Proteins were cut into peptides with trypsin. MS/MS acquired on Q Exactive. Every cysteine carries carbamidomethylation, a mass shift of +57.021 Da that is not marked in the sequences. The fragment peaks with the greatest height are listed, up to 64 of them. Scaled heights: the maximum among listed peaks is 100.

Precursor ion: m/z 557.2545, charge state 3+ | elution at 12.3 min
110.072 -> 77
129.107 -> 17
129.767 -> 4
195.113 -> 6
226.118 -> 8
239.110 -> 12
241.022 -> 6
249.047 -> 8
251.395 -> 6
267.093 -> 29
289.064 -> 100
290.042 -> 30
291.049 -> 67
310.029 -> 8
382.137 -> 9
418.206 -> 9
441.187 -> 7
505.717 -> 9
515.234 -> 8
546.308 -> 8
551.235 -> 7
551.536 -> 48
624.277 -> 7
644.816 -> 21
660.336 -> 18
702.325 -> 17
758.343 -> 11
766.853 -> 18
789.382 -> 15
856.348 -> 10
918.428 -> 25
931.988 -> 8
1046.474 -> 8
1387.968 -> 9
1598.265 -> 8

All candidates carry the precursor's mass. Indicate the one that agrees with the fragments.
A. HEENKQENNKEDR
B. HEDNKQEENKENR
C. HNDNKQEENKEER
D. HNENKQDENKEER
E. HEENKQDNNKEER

Best fit: B
Matches (b and y ions) = 2 for A, 13 for B, 1 for C, 1 for D and 4 for E.

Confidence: near certain, 99%
Labelled peaks: imm(H) at 110.072, a2 at 239.110, b3 at 382.137, y3 at 418.206, b7²⁺ at 441.187, b8²⁺ at 505.717, y8-NH3²⁺ at 515.234, y4 at 546.308, b5 at 624.277, y10²⁺ at 644.816, y5 at 660.336, y11²⁺ at 702.325, y12-NH3²⁺ at 758.343, y12²⁺ at 766.853, y6 at 789.382, y7 at 918.428, y8 at 1046.474